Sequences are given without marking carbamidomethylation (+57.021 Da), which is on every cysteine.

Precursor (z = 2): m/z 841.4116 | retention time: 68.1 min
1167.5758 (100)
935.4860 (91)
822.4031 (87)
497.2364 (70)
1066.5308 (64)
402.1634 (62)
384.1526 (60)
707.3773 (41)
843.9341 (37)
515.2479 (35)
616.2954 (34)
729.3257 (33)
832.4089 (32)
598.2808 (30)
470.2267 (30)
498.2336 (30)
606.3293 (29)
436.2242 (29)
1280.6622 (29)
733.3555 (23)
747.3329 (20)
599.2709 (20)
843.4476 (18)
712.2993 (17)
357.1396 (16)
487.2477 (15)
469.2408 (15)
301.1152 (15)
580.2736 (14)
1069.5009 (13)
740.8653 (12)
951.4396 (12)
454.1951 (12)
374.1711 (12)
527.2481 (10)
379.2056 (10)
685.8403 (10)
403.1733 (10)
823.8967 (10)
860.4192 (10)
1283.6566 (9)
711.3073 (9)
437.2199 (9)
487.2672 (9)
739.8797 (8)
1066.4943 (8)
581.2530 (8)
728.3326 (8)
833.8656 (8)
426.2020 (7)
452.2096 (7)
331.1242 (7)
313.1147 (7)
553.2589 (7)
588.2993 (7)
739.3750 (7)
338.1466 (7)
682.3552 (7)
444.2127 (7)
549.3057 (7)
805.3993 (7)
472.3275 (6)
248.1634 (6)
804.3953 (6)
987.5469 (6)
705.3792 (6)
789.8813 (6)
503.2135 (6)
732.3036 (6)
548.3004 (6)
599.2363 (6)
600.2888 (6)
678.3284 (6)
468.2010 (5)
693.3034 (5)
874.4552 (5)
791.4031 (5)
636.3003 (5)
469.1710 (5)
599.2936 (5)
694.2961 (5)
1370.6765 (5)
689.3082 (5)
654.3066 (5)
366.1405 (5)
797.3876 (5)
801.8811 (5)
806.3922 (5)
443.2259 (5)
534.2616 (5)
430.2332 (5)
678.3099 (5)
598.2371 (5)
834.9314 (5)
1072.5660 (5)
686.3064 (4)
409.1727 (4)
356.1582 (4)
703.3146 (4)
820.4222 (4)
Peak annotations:
248.1634	y2
301.1152	b3
313.1147	int. DNT-H2O
331.1242	int. DNT
374.1711	a4
379.2056	y3
384.1526	b4-H2O
402.1634	b4
430.2332	int. NTLT
436.2242	y4
444.2127	int. DNTL
497.2364	b5-H2O
515.2479	b5
549.3057	y5
588.2993	a6
598.2808	b6-H2O
599.2709	b6-NH3
606.3293	y6
616.2954	b6
682.3552	y13-H2O^2
707.3773	y7
729.3257	b7-H2O
739.3750	y14-H2O^2
739.8797	y14-H2O^2 M+1
747.3329	b7
797.3876	y15-NH3^2
804.3953	y8-H2O
822.4031	y8
832.4089	precursor-H2O^2
860.4192	b8
935.4860	y9
1066.5308	y10
1167.5758	y11
1280.6622	y12
Putative IDs:
  ADNTLTMIDTGIGMTK: 99%
Mods: none
Molecular formula: C69H120N18O26S2
Calculated monoisotopic mass: 1680.8063 Da
Measured neutral mass: 1680.809 Da

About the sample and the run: The specimen is from Adineta vaga. The sample: material: whole animal soluble protein extract. Protein digestion was performed with trypsin. Acquisition was done on timsTOF Pro.